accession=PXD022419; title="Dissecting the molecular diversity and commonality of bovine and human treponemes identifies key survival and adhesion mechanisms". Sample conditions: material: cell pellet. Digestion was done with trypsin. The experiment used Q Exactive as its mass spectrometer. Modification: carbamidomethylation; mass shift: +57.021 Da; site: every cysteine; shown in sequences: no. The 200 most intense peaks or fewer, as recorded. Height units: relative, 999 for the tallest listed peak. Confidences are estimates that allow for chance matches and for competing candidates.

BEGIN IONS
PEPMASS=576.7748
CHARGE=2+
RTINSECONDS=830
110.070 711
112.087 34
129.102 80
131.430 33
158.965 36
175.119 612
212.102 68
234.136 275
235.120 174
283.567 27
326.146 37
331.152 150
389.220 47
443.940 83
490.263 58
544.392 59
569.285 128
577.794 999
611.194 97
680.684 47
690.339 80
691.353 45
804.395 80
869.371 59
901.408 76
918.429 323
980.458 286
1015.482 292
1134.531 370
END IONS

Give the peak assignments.
110.07 immonium H, 175.12 y1, 918.43 y8, 1015.48 y9, 235.12 b2, 331.15 b3-18, 690.34 y6, 901.41 y8-17, 212.10 internal-PN, 490.26 y4, 326.15 internal-PNN, 112.09 immonium R-17

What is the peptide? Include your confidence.
HPNNAETVDR
Probability: 99%
Lower-ranked matches: none

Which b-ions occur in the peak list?
b2.

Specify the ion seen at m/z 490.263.
m/z 490.263 is identified as y4, representing the last 4 residues (TVDR), charge 1+.

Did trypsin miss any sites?
No, none.